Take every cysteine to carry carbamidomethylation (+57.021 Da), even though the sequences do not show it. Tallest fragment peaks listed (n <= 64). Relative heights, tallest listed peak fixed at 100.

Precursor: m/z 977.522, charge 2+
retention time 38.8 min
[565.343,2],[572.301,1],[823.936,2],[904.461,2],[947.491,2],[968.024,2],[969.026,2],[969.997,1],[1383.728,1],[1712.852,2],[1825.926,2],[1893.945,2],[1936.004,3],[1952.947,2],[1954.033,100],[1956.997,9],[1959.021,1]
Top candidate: KINTDGNFEKEILAAYK
Conf.: fairly confident, 90%
Could also be: none close
Molecular formula: C88H140N22O28 | Explained intensity: 5% | Bond coverage: 4 of 16 | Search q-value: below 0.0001 | Residues the ladder does not order: N3-D5, G6-Y16
Annotation:
y15: 1712.852
y16: 1825.926
b5: 572.301
b16(2+): 904.461

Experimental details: The sample comes from Chryseobacterium nematophagum. Conditions of this sample: material: culture supernatant (secreted proteins); genotype: wild type; time: overnight culture; extract: TCA precipitation. For digestion, trypsin was used. Data acquired on timsTOF HT.